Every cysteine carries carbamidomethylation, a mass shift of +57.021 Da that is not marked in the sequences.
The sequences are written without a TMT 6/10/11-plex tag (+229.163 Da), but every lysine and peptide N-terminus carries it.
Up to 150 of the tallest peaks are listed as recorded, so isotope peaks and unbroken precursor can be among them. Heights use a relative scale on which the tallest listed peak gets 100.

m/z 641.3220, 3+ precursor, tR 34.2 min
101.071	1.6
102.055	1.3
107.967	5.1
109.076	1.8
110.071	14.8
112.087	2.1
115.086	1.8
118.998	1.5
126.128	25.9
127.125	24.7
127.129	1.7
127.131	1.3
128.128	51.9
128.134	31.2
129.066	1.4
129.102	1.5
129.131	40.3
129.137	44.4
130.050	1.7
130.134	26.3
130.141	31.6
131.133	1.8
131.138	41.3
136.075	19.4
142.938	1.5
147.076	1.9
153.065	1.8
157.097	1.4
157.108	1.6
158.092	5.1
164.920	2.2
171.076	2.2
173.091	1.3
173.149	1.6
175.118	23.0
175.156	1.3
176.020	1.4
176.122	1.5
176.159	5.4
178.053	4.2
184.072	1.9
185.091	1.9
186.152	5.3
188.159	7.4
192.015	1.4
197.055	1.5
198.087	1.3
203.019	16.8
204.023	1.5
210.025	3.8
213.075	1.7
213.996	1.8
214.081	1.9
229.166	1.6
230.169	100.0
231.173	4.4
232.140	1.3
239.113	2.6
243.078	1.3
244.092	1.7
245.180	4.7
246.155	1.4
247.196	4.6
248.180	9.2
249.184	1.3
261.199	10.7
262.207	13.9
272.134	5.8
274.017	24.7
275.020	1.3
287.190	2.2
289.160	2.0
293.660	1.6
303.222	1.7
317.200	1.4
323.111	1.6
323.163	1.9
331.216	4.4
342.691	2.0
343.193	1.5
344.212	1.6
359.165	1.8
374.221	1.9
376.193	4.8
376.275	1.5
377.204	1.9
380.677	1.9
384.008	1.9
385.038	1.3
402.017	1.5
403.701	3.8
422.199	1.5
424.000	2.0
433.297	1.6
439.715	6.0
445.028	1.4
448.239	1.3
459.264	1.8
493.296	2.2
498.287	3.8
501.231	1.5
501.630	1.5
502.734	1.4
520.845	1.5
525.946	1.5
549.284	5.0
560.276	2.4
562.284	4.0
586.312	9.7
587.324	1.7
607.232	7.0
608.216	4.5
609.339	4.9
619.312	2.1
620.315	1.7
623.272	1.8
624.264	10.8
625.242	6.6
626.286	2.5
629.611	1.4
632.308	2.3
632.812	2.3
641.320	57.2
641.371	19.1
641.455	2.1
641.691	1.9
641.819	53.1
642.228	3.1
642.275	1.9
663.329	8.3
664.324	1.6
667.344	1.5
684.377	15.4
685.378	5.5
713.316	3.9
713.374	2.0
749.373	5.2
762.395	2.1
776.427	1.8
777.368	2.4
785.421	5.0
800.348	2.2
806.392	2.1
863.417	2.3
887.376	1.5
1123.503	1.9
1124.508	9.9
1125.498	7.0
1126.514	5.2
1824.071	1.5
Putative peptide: M[Oxidation]ANTNTSTATPQGQVR, probability 90%
Formula: C74[13C]4H133N24[15N]O29S | Matched intensity: 56% | Bond coverage: 10 of 15 | Neutral mass: 1920.944 Da
Fragment matches:
101.071 → Imm-Q
112.087 → Imm-R-NH3
126.128 → reporter
127.125 → reporter
127.129 → reporter
127.131 → reporter
128.128 → reporter
128.134 → reporter
129.131 → reporter
129.137 → reporter
130.134 → reporter
130.141 → reporter
131.133 → reporter
131.138 → reporter
157.108 → y1-H2O
158.092 → y1-NH3
175.118 → y1
176.122 → y1 13C
230.169 → intact tag
231.173 → intact tag 13C
342.691 → y6^2
343.193 → y6^2 13C
377.204 → b1
448.239 → b2
459.264 → y4
498.287 → b3-CH4SO
562.284 → b3
587.324 → y5
641.320 → parent^3
663.329 → b4
667.344 → y6-NH3
684.377 → y6
685.378 → y6 13C
713.374 → b5-CH4SO
749.373 → a5
777.368 → b5
785.421 → y7

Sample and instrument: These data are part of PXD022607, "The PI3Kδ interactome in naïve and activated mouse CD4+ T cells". In terms of species, the sample is from Mus musculus. Sample details: material: CD4+ T cell blasts; extract: streptavidin affinity purification; mixed: p110δ-AviTag vs control pull-down, unstimulated vs TCR-stimulated. The protein sample was treated with trypsin for digestion. Acquired on Q Exactive Plus with HCD.